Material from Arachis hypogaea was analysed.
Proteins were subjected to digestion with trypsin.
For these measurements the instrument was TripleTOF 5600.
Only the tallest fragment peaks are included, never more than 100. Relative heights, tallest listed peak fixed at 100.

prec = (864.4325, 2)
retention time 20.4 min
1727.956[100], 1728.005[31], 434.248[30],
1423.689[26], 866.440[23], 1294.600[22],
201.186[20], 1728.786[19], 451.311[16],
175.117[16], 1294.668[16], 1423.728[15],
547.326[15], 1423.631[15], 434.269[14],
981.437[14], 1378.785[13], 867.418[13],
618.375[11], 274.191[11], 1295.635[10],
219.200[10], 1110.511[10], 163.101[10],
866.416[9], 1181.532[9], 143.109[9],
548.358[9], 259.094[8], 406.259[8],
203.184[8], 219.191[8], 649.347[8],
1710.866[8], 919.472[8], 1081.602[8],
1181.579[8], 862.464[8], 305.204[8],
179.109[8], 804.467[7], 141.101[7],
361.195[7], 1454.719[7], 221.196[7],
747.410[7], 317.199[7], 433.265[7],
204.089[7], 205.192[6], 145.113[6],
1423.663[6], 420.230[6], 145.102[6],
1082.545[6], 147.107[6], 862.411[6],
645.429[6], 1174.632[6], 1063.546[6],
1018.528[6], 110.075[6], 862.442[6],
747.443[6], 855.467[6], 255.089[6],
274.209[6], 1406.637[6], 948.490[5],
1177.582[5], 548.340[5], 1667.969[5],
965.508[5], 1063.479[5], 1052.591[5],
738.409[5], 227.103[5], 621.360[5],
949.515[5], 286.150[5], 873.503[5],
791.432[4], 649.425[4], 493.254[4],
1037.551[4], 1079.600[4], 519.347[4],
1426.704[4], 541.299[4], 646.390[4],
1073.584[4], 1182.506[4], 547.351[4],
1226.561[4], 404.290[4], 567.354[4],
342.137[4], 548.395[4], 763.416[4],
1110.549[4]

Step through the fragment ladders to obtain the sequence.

A neutral mass of 1726.850 Da follows from the precursor at m/z 864.4325 with charge 2+.

The y series goes from the C-terminus, and its starting value is water plus a proton (19.018):
y1 175.117: +156.099 = R
y2 274.191: +99.074 = V
y 866.440: +592.249 = residues not identified by this step
y 1110.511: +244.071 = a mass that would fit D + E, or M(+15.99) + P
y 1181.532: +71.021 = A
Step from the last y ion to MH+: 546.33 = a mass that would fit E + L/I, or N + Q, after taking off the terminal +304.21

In the b series, reading runs from the N-terminus and begins at a proton (1.007):
b1 434.248: +433.241 = E with the terminal +304.21
b3 618.375: +184.127 = a mass that would fit A + L/I
b4 747.410: +129.035 = E
b5 862.442: +115.032 = D
b6 919.472: +57.030 = G
b7 1082.545: +163.073 = Y
b 1454.719: +372.174 = maybe W + W
What remains between the final b ion and the whole peptide (MH+, less water)? 255.13 = residues not identified by this step

Joining the ladders at b 434.248 and y 1181.532: 113.09 = L/I

Putting the steps together: [iTRAQ8plex]-ELAEDGY{372.174}VR. This is not a full sequence. Any L could be I.

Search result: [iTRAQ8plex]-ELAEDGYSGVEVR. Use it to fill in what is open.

372.174 = SGVE (calculated 372.164)
Whole peptide: calculated 1726.868 Da, measured 1726.850.

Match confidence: 0.99
Annotation: y1 at 175.117, y2 at 274.191, y8 at 866.440, y10 at 1110.511, y11 at 1181.532, b1 at 434.248, b3 at 618.375, b4 at 747.410, b5 at 862.442, b6 at 919.472, b7 at 1082.545, b9 at 1226.561, b11 at 1454.719, y5-H2O at 541.299, a1 at 406.259, a2 at 519.347, a11 at 1426.704